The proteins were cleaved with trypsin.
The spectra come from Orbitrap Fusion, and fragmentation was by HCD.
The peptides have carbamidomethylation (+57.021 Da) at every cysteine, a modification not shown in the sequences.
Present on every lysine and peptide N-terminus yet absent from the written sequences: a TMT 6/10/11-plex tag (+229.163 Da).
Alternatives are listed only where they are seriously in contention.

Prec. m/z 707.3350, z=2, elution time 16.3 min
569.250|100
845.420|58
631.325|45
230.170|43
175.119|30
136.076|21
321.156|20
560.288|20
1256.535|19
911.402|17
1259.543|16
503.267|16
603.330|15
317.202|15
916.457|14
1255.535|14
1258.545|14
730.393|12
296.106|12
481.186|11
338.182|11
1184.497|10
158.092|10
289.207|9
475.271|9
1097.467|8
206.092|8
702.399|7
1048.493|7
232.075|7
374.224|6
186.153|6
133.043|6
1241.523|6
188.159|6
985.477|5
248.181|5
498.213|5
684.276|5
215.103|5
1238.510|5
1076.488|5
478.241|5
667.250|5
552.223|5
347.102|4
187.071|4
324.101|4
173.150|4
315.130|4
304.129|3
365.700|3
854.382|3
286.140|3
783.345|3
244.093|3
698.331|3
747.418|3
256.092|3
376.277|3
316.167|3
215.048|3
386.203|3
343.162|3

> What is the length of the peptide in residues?
11 residues.

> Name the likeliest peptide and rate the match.
SGEGAVDACYR
Estimated confidence: 0.99

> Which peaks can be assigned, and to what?
- 133.043: C(cam) immonium
- 136.076: Y immonium
- 158.092: y1-NH3
- 175.119: y1
- 187.071: internal GE
- 215.103: internal VD
- 230.170: intact tag
- 232.075: internal AC
- 244.093: internal GEG
- 286.140: internal AVD
- 289.207: a1
- 296.106: internal CY-CO
- 315.130: internal GEGA
- 317.202: b1
- 321.156: y2-NH3
- 324.101: internal CY
- 338.182: y2
- 343.162: internal GAVD
- 347.102: internal DAC
- 374.224: b2
- 475.271: a3
- 481.186: y3-NH3
- 498.213: y3
- 503.267: b3
- 552.223: y4-NH3
- 560.288: b4
- 569.250: y4
- 603.330: a5
- 631.325: b5
- 667.250: y5-NH3
- 684.276: y5
- 698.331: prec-H2O++
- 702.399: a6
- 730.393: b6
- 783.345: y6
- 845.420: b7
- 854.382: y7
- 911.402: y8
- 916.457: b8
- 1048.493: a9
- 1076.488: b9
- 1097.467: y10

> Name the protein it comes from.
Kelch-like family member 26 (Klhl26, A0ABK0LIM8), residues 401 to 411.